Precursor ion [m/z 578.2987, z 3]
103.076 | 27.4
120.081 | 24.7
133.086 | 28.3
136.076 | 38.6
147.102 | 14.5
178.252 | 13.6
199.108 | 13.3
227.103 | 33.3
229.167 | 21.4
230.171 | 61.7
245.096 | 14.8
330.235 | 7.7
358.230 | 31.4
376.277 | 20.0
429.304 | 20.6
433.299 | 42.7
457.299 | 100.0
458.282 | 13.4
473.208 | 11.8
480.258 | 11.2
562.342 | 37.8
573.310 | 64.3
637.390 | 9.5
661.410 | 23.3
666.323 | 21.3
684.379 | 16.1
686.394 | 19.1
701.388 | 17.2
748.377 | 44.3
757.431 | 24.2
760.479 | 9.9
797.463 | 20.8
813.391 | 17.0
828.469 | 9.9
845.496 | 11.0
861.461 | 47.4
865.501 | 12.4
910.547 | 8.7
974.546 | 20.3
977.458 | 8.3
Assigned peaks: y4 at 480.258; y6 at 666.323; y7 at 813.391; b1 at 458.282; b2 at 573.310; b3 at 686.394; b4 at 757.431; imm F at 120.081; imm Y at 136.076; tag ion at 230.171
Best match: (+229.16)-K(+100.02)DLAYFGEFGTR (strong, 90%)
Elemental formula: C77[13C]4H118N17[15N]O24; Calculated mass: 1731.8671 Da; Backbone bonds with an ion: 7 of 11; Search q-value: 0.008; Organism: Desulfitobacterium hafniense; Precursor neutral mass: 1731.874 Da

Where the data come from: Source species: Desulfitobacterium hafniense DCB-2. Proteolysis: trypsin. Which instrument and fragmentation? Orbitrap Fusion Lumos and HCD.